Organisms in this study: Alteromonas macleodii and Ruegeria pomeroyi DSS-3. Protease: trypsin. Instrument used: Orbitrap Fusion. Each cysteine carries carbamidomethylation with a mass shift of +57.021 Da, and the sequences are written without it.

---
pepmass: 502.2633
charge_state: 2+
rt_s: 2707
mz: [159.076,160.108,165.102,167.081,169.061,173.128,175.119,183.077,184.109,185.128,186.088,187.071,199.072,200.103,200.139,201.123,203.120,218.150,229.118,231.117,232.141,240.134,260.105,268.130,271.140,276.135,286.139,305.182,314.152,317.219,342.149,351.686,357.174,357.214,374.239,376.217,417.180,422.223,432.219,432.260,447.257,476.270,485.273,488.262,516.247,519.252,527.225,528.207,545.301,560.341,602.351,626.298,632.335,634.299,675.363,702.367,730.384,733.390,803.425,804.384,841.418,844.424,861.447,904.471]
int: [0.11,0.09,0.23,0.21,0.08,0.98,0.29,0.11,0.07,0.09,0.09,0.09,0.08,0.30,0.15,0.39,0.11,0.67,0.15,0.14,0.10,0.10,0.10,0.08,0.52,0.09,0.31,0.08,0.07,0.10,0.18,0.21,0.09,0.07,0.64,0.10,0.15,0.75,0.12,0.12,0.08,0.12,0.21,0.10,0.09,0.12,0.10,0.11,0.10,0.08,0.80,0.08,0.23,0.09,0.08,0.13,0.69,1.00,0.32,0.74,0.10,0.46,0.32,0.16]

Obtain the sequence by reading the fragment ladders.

The precursor is at m/z 502.2633, its charge is 2+, and its neutral mass is 1002.512 Da.

y series, reading in from the C-terminus, initial value water plus a proton (19.018):
y2 218.150: +199.132 = possibly A + K (order not shown)
y3 317.219: +99.069 = V
y4 374.239: +57.020 = G
y6 602.351: +228.112 = possibly D + L/I, or E + V, or M + P (order not shown)
y7 733.390: +131.039 = M
y8 861.447: +128.057 = Q
Mass difference, last y ion to MH+: 142.07 = perhaps A + A

Together the steps give [gap 142.07]QM[gap 228.112]GV[gap 199.132], with each open stretch written as its mass.

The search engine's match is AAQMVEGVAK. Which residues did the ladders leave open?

The gap of 142.07 is AA, calculated 142.074.
The gap of 228.112 is VE, calculated 228.111.
The gap of 199.132 is AK, calculated 199.132.
The whole peptide comes to 1002.517 Da, against 1002.512 measured.

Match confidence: almost certain
Annotation: 218.150 y(2), 317.219 y(3), 374.239 y(4), 602.351 y(6), 733.390 y(7), 861.447 y(8), 271.140 b(3), 200.139 y(2)-H2O, 201.123 y(2)-NH3, 357.214 y(4)-NH3, 485.273 y(5)-H2O, 844.424 y(8)-NH3, 422.223 y(8)-H2O^2, 159.076 internal-EG-CO, 169.061 internal-EG-H2O, 187.071 internal-EG, 200.103 internal-AQ, 203.120 internal-MV-CO, 229.118 internal-VE, 231.117 internal-MV, 260.105 internal-QM, 268.130 internal-VEG-H2O, 286.139 internal-VEG, 357.174 internal-EGVA, 417.180 internal-MVEG